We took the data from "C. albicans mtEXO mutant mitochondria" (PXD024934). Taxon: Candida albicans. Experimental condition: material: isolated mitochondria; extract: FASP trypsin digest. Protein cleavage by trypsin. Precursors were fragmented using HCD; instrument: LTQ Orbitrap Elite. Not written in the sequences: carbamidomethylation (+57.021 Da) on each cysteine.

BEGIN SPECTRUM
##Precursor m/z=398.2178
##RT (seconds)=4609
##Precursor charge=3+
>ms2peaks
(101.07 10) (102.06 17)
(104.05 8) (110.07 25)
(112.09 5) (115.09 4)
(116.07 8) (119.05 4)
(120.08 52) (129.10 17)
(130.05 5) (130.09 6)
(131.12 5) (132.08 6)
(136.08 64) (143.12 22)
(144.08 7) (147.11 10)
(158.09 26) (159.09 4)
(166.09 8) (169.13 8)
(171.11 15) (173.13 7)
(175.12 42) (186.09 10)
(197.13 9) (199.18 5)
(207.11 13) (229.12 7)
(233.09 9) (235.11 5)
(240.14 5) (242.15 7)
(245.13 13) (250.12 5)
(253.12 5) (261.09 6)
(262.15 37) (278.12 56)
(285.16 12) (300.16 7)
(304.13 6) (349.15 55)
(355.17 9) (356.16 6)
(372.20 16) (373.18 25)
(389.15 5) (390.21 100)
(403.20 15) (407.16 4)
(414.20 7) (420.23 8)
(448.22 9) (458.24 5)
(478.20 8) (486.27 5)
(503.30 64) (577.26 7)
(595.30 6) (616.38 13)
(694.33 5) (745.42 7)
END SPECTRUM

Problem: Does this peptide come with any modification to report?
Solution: No, nothing to report.

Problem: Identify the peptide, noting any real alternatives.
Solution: YNAVEILQSR
Posterior probability: 99%

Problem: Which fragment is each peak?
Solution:
ion	m/z
imm. Q	101.07
imm. E	102.06
imm. R-NH3	112.09
imm. Y	136.08
int AV-CO	143.12
y1-NH3+	158.09
int AV	171.11
y1+	175.12
int NA	186.09
int VE	229.12
int LQ	242.15
y2-NH3+	245.13
a2+	250.12
b2-NH3+	261.09
y2+	262.15
b2+	278.12
int NAV	285.16
int AVE	300.16
b3+	349.15
y3-H2O+	372.20
y3-NH3+	373.18
y3+	390.21
int NAVE	414.20
a4+	420.23
b4+	448.22
y4-NH3+	486.27
y4+	503.30
b5+	577.26
y5+	616.38
y6+	745.42